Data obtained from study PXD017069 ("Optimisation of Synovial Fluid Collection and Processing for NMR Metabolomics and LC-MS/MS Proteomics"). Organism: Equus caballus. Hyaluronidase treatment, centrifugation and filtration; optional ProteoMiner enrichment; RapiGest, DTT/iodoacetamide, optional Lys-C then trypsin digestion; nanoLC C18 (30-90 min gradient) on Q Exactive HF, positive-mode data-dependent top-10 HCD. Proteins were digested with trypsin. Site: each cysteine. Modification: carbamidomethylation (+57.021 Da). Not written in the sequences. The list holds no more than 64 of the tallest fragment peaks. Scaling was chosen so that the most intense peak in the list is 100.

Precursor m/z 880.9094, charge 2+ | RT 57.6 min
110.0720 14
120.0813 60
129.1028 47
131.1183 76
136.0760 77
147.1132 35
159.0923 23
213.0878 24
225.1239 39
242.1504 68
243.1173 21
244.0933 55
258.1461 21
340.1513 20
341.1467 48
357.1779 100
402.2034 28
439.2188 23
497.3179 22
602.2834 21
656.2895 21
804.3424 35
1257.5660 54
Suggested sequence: LQDFPDQLSDYYEK
Est. probability: 0.99
Could also be: none close
Chemical formula: C80H113N17O28
Monoisotopic mass: 1759.7941 Da
Bond coverage: 7 of 13
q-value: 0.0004
Protein match: Apolipoprotein B (APOB, A0A3Q2HRX3)
Position in protein: 4497-4510
Species: Equus caballus
Peak labels:
357.1779 → b3
136.0760 → imm. Y
242.1504 → b2
120.0813 → imm. F
244.0933 → internal-QD
1257.5660 → y10
341.1467 → internal-PDQ
129.1028 → y1-18
225.1239 → b2-17
147.1132 → y1
804.3424 → y6
213.0878 → internal-PD
439.2188 → y3
602.2834 → y4
258.1461 → y2-18
656.2895 → internal-PDQLSD
340.1513 → b3-17